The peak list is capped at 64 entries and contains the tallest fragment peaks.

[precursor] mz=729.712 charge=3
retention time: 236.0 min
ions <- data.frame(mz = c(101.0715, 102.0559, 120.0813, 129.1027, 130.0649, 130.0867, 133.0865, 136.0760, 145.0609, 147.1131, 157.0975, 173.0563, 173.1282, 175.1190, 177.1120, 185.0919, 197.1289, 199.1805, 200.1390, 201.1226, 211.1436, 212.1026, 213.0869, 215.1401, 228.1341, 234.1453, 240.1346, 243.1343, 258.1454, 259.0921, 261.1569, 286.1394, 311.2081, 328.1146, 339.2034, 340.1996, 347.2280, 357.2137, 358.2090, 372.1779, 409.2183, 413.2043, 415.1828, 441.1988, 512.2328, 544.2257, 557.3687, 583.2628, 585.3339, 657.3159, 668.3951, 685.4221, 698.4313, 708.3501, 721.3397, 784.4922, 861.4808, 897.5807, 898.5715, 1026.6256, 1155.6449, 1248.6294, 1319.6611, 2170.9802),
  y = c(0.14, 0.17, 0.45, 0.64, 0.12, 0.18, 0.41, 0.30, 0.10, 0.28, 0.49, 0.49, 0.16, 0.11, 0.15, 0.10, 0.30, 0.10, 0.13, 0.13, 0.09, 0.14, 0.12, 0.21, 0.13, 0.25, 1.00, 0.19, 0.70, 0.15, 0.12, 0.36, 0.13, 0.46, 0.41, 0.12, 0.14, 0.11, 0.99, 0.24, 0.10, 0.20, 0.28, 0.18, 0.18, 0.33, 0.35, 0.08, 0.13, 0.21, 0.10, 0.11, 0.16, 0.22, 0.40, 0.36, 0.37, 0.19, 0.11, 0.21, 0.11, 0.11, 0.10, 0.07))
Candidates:
- (carb)-LTVPDDIAANC(cam)IYLNIPNK, 99%
Modified residues: carbamylation on the N-terminus and carbamidomethylation on C11 | Intensity explained: 48% | Cleavages seen: 11 of 18 | Measured neutral mass: 2186.114 Da
Assignments: a1 at 129.10, y1-NH3 at 130.09, imm(Y) at 136.08, y1 at 147.11, b1 at 157.10, b2-H2O at 240.13, b2 at 258.15, y2 at 261.16, int. PDD at 328.11, b3-H2O at 339.20, y3-H2O at 340.20, b3 at 357.21, y3 at 358.21, int. TVPD at 413.20, int. DDIA at 415.18, int. PDDI at 441.20, int. PDDIA at 512.23, y5 at 585.33, y6 at 698.43, y7 at 861.48, y10 at 1248.63, y11 at 1319.66

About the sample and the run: The sample was obtained from Homo sapiens. Sample conditions: material: cell line; strain: IGROV1CP. Proteins were subjected to digestion with trypsin. Fragmentation: HCD.